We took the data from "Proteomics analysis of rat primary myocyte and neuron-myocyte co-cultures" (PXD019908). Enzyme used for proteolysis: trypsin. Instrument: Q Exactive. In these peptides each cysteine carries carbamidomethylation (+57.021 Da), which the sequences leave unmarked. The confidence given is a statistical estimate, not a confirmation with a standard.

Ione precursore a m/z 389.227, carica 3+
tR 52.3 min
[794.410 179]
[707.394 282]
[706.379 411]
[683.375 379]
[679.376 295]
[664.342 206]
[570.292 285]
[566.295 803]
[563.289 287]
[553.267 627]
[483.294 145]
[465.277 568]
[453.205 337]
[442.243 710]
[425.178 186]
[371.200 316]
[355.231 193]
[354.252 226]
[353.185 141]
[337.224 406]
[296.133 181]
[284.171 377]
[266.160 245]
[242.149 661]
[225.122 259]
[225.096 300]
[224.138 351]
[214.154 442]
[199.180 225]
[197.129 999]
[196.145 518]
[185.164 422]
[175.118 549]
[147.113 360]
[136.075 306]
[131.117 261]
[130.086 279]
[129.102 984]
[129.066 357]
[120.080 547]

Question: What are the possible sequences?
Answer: QILQLQASHK
Assignment confidence: near certain, 99%

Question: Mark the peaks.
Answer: 129.102 -> y1-H2O | 130.086 -> y1-NH3 | 147.113 -> y1 | 214.154 -> a2 | 224.138 -> b2-H2O | 225.096 -> internal SH | 225.122 -> b2-NH3 | 242.149 -> b2 | 266.160 -> y2-H2O | 284.171 -> y2 | 296.133 -> internal ASH | 337.224 -> b3-H2O | 355.231 -> b3 | 371.200 -> y3 | 442.243 -> y4 | 465.277 -> b4-H2O | 483.294 -> b4 | 553.267 -> y5-NH3 | 570.292 -> y5 | 683.375 -> y6 | 794.410 -> y7-NH3

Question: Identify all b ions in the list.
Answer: b2, b3 and b4.